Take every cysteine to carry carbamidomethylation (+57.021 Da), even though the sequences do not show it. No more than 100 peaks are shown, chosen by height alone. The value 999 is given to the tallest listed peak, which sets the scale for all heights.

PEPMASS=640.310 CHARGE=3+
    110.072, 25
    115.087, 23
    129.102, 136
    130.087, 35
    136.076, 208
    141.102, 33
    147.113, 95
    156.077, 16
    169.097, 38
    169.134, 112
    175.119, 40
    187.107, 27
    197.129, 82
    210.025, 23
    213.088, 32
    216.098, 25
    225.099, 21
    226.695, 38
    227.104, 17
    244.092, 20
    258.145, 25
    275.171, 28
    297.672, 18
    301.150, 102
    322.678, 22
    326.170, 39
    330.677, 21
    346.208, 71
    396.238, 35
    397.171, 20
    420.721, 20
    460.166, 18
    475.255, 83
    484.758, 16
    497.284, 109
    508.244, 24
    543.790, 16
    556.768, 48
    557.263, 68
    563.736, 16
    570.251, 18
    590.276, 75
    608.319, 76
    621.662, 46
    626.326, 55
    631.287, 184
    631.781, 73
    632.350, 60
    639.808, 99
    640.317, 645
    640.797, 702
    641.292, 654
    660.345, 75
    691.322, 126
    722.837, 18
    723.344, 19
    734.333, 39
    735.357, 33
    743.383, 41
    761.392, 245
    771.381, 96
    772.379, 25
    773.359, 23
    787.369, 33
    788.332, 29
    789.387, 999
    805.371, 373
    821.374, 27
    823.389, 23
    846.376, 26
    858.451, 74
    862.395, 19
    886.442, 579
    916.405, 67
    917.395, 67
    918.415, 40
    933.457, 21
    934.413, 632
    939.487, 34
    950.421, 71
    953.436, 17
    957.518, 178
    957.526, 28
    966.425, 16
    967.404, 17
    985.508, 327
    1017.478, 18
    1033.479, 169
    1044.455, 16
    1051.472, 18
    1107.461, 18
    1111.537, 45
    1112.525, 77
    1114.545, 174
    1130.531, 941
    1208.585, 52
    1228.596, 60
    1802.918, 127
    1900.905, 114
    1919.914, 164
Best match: RKPDYEPVENTDEAQK
ID confidence: 0.99
Modified residues: none
Formula: C81H127N23O31
Calculated mass: 1917.9068 Da
Residues whose order the peaks leave open: R1-D4
Peak identities:
129.102 → y1-H2O
130.087 → y1-NH3
136.076 → immonium Y
147.113 → y1
169.134 → internal-PV-CO
197.129 → internal-PV
213.088 → internal-PD
216.098 → internal-NT
227.104 → internal-EP
244.092 → internal-EN
258.145 → y2-NH3
275.171 → y2
326.170 → internal-EPV
330.677 → b5²⁺
346.208 → y3
460.166 → internal-ENTD
475.255 → y4
497.284 → b4
508.244 → y9-H2O²⁺
556.768 → y10-H2O²⁺
557.263 → y10-NH3²⁺
590.276 → y5
632.350 → a5
660.345 → b5
691.322 → y6
722.837 → b12²⁺
723.344 → b12²⁺+i
761.392 → a6
771.381 → b6-H2O
772.379 → b6-H2O+i
788.332 → y7-NH3
789.387 → b6
805.371 → y7
858.451 → a7
886.442 → b7
916.405 → y8-H2O
934.413 → y8
957.518 → a8
985.508 → b8
1033.479 → y9
1112.525 → y10-H2O
1114.545 → b9
1130.531 → y10
1228.596 → b10

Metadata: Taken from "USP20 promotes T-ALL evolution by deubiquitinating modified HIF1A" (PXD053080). Sample source (organism): Homo sapiens. Recorded for this sample: material: cell lysate immunoprecipitate; genotype: USP20-Flag overexpression; treatment: anti-Flag (USP20-Flag) pull-down. enzyme=trypsin. MS/MS acquired on Orbitrap Exploris 480. Multiply charged fragments may be listed at their singly charged m/z, since the data were charge-deconvoluted.